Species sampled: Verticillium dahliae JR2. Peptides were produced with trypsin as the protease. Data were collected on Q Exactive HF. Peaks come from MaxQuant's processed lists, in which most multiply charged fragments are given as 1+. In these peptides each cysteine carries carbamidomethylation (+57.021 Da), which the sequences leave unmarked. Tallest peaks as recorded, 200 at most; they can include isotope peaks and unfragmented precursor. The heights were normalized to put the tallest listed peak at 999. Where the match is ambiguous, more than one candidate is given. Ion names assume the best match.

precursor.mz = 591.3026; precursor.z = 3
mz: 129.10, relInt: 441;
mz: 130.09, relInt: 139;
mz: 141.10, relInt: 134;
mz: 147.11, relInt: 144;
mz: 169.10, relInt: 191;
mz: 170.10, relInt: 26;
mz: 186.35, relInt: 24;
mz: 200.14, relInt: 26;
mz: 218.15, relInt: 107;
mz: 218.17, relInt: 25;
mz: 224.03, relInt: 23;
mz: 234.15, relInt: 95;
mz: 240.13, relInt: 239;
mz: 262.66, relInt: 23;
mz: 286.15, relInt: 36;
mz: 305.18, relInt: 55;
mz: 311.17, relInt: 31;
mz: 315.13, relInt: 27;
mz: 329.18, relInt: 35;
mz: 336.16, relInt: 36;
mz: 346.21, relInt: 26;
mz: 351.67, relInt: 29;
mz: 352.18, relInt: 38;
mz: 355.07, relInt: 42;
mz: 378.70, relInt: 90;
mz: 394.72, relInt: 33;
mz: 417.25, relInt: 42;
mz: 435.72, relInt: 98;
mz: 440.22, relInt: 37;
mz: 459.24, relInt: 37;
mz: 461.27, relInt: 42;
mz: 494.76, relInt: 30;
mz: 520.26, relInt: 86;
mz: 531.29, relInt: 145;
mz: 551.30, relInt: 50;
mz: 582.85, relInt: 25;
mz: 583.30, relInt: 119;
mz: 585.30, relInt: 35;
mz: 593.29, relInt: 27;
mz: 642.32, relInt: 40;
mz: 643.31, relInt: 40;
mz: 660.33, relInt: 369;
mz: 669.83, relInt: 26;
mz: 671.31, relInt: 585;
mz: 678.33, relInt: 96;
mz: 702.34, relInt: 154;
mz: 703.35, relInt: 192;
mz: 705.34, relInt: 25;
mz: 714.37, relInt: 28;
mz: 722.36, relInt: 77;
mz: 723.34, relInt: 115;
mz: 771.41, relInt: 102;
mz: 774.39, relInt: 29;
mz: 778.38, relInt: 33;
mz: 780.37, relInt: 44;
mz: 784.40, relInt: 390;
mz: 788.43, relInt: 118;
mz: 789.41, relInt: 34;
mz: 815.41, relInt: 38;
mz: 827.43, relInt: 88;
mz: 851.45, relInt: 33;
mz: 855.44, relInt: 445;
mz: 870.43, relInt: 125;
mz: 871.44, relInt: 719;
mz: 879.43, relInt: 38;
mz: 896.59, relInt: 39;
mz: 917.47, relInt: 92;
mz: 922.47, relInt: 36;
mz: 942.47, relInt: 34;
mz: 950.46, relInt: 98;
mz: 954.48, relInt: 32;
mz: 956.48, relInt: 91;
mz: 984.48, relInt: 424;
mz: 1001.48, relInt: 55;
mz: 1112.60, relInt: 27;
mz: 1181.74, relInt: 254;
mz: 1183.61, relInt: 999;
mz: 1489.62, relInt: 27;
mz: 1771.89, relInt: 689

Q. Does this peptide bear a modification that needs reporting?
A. None.

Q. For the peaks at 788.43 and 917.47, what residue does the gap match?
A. A difference of 129.04 is observed; it matches glutamate (E), residue mass 129.04.

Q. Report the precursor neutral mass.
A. 1770.886 Da, found by subtracting 1.00728 from the m/z and multiplying the difference by 3.

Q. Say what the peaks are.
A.
147.11,y1+ +K
218.15,y2+ +A
346.21,y3+ +Q
417.25,y4+ +A
531.29,y5+ +N
660.33,y6+ +E
788.43,y7+ +K
394.72,y7++
917.47,y8+ +E
459.24,y8++
494.76,y9++ +A
551.30,y10++ +L
815.41,y14++
671.31,b6+
336.16,b6++
784.40,b7+ +L
855.44,b8+ +A
984.48,b9+ +E
678.33,b12++ +KEN
129.10,y1-H2O+
130.09,y1-NH3+
200.14,y2-H2O+
329.18,y3-NH3+
642.32,y6-H2O+
643.31,y6-NH3+
771.41,y7-NH3+
705.34,b13-NH3++
956.48,a9+
585.30,parent-H2O+++
1771.89,parent+
315.13,int(ENA)

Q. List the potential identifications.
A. AAQREDLAEKENAQAK
How sure: 99%
Alternatives: nothing close

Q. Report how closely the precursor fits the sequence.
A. The calculated m/z is 591.3026, so the error is 0.0 ppm.